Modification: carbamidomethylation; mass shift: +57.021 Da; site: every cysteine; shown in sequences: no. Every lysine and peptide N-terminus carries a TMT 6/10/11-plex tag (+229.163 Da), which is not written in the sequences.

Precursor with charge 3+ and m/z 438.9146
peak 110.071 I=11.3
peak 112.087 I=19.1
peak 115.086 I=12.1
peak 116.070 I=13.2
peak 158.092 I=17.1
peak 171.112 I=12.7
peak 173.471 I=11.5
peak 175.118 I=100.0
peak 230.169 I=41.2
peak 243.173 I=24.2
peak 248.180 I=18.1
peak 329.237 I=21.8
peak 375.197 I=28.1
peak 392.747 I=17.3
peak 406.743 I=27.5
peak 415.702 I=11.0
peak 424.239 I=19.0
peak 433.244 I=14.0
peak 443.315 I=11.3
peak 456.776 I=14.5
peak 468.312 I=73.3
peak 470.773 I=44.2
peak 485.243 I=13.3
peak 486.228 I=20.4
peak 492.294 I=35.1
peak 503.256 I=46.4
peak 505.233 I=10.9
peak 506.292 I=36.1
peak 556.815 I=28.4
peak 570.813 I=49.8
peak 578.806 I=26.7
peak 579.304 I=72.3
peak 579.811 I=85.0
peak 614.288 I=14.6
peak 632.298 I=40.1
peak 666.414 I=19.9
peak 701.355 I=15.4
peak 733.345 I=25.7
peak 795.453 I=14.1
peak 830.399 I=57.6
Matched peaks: y(1) +R at 175.12 | y(3) +AE at 375.20 | y(4) +Q at 503.26 | y(5) +E at 632.30 | y(6) +T at 733.35 | y(7) +P at 830.40 | y(7)^2 at 415.70 | b(1) +V at 329.24 | b(2)^2 +R at 243.17 | b(5)^2 +PTE at 406.74 | b(6)^2 +Q at 470.77 | b(7)^2 +A at 506.29 | b(8)^2 +E at 570.81 | y(1)-17 at 158.09 | y(4)-18 at 485.24 | y(4)-17 at 486.23 | y(5)-18 at 614.29 | b(2)-17 at 468.31 | b(4)-17 at 666.41 | b(5)-17 at 795.45 | imm. R-17 at 112.09 | intact tag at 230.17
Match: VRPTEQAER
Conf.: almost certain, 99%
Modified residues: only the fixed ones
Chemical formula: C52[13C]4H96N17[15N]O18
Theoretical neutral mass: 1313.7255 Da
Precursor error: -2.6 ppm
Protein: D-arabinitol dehydrogenase-like protein (CTHT_0013330, G0S1E7)
Location: 75-83
Taxon: Chaetomium thermophilum
Measured neutral mass: 1313.722 Da
Order not fixed by the main ion series: none

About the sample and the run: Material from Thermochaetoides thermophila was analysed. Conditions of this sample: strain: CGMCC 3.17990; material: mycelium; medium: CCM medium; time: 3 days growth; temperature: 30, 50 and 55 °C mixed in one TMT set; fraction: 10. Peptides were produced with trypsin as the protease. Acquired on Q Exactive Plus with HCD.